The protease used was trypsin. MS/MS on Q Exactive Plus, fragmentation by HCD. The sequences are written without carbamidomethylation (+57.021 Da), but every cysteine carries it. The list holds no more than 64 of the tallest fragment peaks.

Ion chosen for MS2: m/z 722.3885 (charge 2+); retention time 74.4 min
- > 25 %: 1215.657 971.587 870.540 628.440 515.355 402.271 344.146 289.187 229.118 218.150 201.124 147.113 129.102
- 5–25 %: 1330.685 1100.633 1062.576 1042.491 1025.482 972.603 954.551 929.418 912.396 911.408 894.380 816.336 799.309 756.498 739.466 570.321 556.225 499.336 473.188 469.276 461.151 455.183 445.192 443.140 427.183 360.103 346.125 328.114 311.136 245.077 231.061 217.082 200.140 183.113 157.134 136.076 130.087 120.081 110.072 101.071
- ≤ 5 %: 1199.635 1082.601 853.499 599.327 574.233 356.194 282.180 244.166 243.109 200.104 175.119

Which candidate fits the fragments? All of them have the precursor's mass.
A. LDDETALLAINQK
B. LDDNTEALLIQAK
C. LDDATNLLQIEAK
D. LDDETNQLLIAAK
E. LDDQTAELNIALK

Answer: D

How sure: confident, 99%
Identified fragments: 147.113 y1 +K | 218.150 y2 +A | 289.187 y3 +A | 402.271 y4 +I | 515.355 y5 +L | 628.440 y6 +L | 756.498 y7 +Q | 870.540 y8 +N | 971.587 y9 +T | 1100.633 y10 +E | 1215.657 y11 +D | 1330.685 y12 +D | 229.118 b2 +LD | 344.146 b3 +D | 473.188 b4 +E | 574.233 b5 +T | 816.336 b7 +NQ | 929.418 b8 +L | 129.102 y1-H2O | 130.087 y1-NH3 | 200.140 y2-H2O | 739.466 y7-NH3 | 599.327 y11-H2O^2 | 556.225 b5-H2O | 799.309 b7-NH3 | 911.408 b8-H2O | 912.396 b8-NH3 | 1025.482 b9-NH3 | 201.124 a2 | 445.192 a4 | 217.082 internal DE-CO | 231.061 internal DD | 243.109 internal NQ | 245.077 internal DE | 328.114 internal DET-H2O | 346.125 internal DET | 356.194 internal NQL | 360.103 internal DDE | 461.151 internal DDET | 469.276 internal NQLL | 101.071 imm(Q)